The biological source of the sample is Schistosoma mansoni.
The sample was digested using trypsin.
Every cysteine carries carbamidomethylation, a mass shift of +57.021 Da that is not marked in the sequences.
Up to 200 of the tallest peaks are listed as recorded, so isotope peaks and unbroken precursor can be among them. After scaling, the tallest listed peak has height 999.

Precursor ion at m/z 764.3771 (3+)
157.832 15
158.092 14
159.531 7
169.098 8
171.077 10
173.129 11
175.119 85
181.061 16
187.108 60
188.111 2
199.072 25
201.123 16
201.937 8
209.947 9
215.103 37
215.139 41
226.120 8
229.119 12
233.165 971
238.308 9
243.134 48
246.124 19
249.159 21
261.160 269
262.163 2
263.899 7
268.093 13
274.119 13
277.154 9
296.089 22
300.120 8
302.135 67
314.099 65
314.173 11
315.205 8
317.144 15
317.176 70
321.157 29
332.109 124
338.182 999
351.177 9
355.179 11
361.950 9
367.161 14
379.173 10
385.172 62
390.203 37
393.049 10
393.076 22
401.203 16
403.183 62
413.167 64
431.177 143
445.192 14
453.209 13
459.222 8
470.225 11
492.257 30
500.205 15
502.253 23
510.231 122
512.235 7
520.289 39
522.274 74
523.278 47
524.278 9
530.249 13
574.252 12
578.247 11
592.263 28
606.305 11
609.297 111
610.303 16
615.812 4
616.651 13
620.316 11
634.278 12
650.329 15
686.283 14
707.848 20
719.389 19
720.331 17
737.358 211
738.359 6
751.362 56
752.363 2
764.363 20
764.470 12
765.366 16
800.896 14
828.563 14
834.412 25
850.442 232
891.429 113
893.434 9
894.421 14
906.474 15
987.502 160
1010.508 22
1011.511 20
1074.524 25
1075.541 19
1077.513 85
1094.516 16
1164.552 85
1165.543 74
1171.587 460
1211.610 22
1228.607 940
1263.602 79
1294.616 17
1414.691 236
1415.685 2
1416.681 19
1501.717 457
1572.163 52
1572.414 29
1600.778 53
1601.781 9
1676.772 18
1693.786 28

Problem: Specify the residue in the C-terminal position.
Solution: R, arginine.

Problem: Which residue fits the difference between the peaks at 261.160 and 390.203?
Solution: Subtraction gives 129.043, which matches the residue mass of glutamate (E) (129.043).

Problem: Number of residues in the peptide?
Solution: It contains 20 residues.

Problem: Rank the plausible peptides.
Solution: FIESDVVSWGPSHLQVGDYR
Match probability: 0.99

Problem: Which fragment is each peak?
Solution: 158.09: y1-NH3, 169.10: int VS-H2O, 175.12: y1, 187.11: int VS, 188.11: int VS M+1, 215.10: int DV, 215.14: int IE-CO, 233.17: a2, 243.13: int IE, 246.12: int SW-CO, 261.16: b2, 262.16: b2 M+1, 274.12: int SW, 302.14: int SDV, 314.10: int ESD-H2O, 314.17: int DVV, 321.16: y2-NH3, 332.11: int ESD, 338.18: y2, 379.17: int GPSH, 390.20: b3, 401.20: int SDVV, 431.18: int ESDV, 445.19: int IESD, 453.21: y3, 459.22: b4-H2O, 510.23: y4, 574.25: b5-H2O, 592.26: b5, 609.30: y5, 610.30: y5 M+1, 707.85: y12^2, 720.33: y6-NH3, 737.36: y6, 738.36: y6 M+1, 751.36: y13^2, 800.90: y14^2, 850.44: y7, 987.50: y8, 1074.52: y9, 1171.59: y10, 1228.61: y11, 1414.69: y12, 1415.69: y12 M+1, 1501.72: y13, 1600.78: y14, 1601.78: y14 M+1

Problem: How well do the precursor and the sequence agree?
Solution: Taking 764.3746 as the calculated m/z, the error equals +3.3 ppm.

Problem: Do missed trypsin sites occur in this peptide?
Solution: Missed sites: 0.

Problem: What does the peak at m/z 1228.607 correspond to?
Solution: Ion: y11. m/z: 1228.607. Corresponds to the last 11 residues (GPSHLQVGDYR), charge 1+.

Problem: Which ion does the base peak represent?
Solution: You are looking at y2 at m/z 338.182, which corresponds to the last 2 residues (YR), charge 1+.